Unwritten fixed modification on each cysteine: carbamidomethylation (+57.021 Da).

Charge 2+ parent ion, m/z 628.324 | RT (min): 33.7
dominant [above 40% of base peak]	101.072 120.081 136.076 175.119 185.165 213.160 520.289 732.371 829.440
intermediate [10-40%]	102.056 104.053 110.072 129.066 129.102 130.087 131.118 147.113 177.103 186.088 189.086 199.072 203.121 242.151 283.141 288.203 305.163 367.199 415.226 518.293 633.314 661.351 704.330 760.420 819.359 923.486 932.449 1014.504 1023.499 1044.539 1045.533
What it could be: {"GAGFYVNATVEK": "secure, 99%"}
Molecular formula: C57H86N14O18
Monoisotopic mass: 1254.6245 Da
Intensity explained: 32%
Backbone bonds with an ion: 6 of 11
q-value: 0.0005
Measured neutral mass: 1254.633 Da
Matched peaks: 120.081: imm F, 136.076: imm Y, 101.072: a(2), 147.113: y(1), 186.088: b(3), 129.066: b(2), 129.102: y(1)-H2O, 760.420: y(7), 923.486: y(8), 661.351: y(6), 102.056: imm E, 130.087: y(1)-NH3

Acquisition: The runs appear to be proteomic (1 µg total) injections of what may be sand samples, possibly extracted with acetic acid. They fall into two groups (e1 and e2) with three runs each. The digesting enzyme was trypsin. Fragmentation mode: HCD.